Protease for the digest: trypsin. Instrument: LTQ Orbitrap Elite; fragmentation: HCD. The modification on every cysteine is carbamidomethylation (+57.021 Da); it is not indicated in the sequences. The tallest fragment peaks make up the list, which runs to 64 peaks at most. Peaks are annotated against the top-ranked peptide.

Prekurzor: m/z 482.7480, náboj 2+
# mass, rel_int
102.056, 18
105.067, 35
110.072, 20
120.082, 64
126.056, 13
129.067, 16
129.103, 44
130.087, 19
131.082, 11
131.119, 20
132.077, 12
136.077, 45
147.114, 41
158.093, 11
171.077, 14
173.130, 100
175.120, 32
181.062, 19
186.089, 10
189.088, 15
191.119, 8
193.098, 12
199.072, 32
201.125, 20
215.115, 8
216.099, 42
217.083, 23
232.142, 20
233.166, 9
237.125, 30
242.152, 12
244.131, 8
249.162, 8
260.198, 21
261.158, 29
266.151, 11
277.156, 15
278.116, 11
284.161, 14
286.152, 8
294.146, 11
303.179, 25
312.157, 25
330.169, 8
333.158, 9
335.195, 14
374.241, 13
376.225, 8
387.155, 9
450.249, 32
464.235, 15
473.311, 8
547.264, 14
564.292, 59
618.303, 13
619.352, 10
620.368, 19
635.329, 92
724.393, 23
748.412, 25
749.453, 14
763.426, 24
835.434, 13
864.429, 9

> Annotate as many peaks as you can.
y6 (635.329), F immonium (120.082), y5 (564.292), y4 (450.249), b2-H2O (199.072), y1 (175.120), y7 (748.412), y3 (303.179), b3-H2O (312.157), b2 (217.083), y2 (232.142), a1 (102.056), a2 (189.088), y5-NH3 (547.264), y6-NH3 (618.303), y1-NH3 (158.093), int. ANF (333.158), y3-NH3 (286.152), y2-NH3 (215.115), b3 (330.169)

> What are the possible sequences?
1. ESIANFAGR, probability 99%

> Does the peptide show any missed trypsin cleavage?
No missed cleavages.

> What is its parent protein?
Fumarate reductase (OSM2, Q5AKX2), residues 604 to 612.